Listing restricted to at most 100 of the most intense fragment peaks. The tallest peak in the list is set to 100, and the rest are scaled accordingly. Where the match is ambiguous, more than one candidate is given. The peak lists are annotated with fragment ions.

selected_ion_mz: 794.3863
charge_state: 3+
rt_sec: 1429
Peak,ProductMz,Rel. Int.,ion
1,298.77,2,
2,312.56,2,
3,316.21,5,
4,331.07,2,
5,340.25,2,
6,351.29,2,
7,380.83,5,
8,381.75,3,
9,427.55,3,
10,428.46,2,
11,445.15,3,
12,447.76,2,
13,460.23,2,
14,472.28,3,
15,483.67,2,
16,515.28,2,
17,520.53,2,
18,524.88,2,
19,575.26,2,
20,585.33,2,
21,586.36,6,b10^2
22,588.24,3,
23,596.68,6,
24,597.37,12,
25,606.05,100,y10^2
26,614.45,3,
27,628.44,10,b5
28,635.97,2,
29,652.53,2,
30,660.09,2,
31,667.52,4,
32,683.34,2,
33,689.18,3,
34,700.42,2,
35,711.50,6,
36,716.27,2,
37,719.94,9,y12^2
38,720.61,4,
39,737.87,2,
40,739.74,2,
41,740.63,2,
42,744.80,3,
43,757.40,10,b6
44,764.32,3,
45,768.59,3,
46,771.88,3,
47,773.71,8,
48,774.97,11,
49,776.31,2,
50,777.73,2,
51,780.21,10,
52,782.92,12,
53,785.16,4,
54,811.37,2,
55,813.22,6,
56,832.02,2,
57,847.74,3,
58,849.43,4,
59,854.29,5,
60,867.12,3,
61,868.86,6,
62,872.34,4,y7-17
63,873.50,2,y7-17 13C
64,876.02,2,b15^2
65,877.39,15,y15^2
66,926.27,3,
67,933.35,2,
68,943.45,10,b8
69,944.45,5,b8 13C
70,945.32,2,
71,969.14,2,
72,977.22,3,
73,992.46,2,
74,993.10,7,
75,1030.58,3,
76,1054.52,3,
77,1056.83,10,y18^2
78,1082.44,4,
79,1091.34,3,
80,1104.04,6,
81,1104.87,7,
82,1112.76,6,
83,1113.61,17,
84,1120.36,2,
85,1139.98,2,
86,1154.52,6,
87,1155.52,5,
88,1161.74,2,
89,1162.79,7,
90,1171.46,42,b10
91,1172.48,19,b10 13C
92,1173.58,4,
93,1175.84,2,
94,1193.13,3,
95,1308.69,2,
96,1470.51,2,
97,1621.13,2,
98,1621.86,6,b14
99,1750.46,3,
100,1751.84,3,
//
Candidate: RLKTEEGEIDYSAEEGENRR
P(correct): 99%
Alternative assignments: n/a
PTMs: none
Theoretical neutral mass: 2380.1255 Da
Share of listed intensity explained: 44%
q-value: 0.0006
Organism: Homo sapiens
Precursor neutral mass: 2380.137 Da
Residues whose order the peaks leave open: R1-L2, K3-E5, G7-E8, I9-D10, Y11-E14, G16-R20

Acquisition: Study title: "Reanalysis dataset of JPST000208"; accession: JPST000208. Sample species: Homo sapiens. Conditions of this sample: material: cultured cells; health: colorectal cancer; mixed cell lines: SW480 (non-metastatic) and SW620 (metastatic). Digested with trypsin. Measurements were performed with LTQ Orbitrap Velos as the instrument. Low-resolution MS/MS; allow 0.5 m/z on fragment masses.